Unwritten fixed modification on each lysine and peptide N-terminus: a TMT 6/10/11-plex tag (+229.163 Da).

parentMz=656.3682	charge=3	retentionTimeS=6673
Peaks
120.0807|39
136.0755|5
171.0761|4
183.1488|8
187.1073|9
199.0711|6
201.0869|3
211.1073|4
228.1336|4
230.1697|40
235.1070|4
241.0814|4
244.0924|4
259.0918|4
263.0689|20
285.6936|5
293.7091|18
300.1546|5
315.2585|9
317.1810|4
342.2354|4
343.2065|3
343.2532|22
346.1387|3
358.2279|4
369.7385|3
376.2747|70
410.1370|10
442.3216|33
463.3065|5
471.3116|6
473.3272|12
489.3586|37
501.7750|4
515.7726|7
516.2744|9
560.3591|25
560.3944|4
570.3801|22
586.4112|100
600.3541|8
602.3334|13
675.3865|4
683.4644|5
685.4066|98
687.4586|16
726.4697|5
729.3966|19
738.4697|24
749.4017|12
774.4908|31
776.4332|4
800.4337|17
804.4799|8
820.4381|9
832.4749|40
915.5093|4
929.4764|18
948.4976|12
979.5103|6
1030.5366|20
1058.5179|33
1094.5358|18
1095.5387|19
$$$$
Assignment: IVQDFM(ox)DVSTPLK
Probability: 99%
Modifications: oxidation on M6; Calculated monoisotopic mass: 1966.0851 Da; Explained intensity: 68%; Backbone bonds with an ion: 12 of 12; Protein match: Vinculin (Vinc, O46037); Residues: 480-492; Protein's organism: Drosophila melanogaster; Measured neutral mass: 1966.083 Da; Residues whose order the peaks leave open: none
Ion assignments: 120.0807 = imm(F), 187.1073 = int VS, 228.1336 = int VQ, 230.1697 = tag ion, 244.0924 = int QD, 263.0689 = int M(ox)D, 293.7091 = y3++, 315.2585 = a1+, 343.2532 = b1+, 376.2747 = y1+, 410.1370 = int DFM(ox), 442.3216 = b2+, 489.3586 = y2+, 570.3801 = b3+, 586.4112 = y3+, 685.4066 = b4+, 687.4586 = y4+, 774.4908 = y5+, 804.4799 = a5+, 832.4749 = b5+, 915.5093 = b6-CH4SO+, 979.5103 = b6+, 1030.5366 = b7-CH4SO+, 1094.5358 = b7+, 1095.5387 = b7+ M+1

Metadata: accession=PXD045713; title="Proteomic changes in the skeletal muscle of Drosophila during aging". Sample origin: Drosophila melanogaster. Recorded for this sample: run type: fraction series; strain: w1118; material: thorax (skeletal muscle), male; mixed conditions: age 1 week and 8 weeks; fraction: 1. Enzyme: trypsin. Instrument: Orbitrap Fusion; fragmentation: HCD.